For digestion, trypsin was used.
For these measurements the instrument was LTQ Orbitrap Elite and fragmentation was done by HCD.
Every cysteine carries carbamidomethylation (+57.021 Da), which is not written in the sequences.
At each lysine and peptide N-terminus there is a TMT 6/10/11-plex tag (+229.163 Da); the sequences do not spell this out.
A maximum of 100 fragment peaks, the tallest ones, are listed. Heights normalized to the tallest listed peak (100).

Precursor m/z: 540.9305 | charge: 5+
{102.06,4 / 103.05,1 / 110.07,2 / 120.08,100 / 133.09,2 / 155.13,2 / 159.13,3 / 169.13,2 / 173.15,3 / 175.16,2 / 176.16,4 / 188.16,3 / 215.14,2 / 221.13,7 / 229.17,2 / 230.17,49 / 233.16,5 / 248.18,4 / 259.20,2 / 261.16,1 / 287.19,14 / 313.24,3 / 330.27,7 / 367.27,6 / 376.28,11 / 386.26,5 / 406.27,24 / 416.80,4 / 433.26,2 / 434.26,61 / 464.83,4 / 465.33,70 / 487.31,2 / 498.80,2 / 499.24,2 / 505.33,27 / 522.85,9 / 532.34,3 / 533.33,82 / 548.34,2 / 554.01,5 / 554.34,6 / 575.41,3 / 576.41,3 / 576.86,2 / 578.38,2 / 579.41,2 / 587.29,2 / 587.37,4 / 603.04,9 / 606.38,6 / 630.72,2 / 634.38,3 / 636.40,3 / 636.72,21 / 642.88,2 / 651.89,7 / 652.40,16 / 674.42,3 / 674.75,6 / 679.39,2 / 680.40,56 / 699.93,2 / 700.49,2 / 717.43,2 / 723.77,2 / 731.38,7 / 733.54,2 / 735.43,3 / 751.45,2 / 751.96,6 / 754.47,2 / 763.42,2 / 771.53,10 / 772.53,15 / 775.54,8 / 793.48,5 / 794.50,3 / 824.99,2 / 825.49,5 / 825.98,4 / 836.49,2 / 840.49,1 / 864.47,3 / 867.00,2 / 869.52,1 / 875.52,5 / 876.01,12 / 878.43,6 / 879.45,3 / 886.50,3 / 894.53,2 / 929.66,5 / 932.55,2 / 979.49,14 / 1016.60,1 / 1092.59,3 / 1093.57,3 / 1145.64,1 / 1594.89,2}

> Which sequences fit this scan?
GFVFITFKEEDPVKK - almost certain

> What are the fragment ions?
102.06 is immonium E; 120.08 is immonium F; 215.14 is int IT; 230.17 is cleaved tag; 233.16 is int FI-CO; 259.20 is a1; 261.16 is int FI; 287.19 is b1; 367.27 is y2^2; 376.28 is y1; 406.27 is a2; 416.80 is y3^2; 434.26 is b2; 465.33 is y4^2; 487.31 is int KE; 505.33 is a3; 522.85 is y5^2; 533.33 is b3; 554.01 is y8^3; 587.37 is y6^2; 603.04 is y9^3; 606.38 is int TFK; 634.38 is int FKE; 636.72 is y10^3; 642.88 is y7-H2O^2; 651.89 is y7^2; 652.40 is a4; 674.42 is y11^3; 674.75 is y11^3 M+1; 680.40 is b4; 699.93 is b8^2; 731.38 is int KEED; 733.54 is y2; 735.43 is int TFKE; 763.42 is int FKEE; 793.48 is b5; 886.50 is b11^2; 894.53 is b6; 929.66 is y4

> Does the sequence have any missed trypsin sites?
2, located after K8 and K14.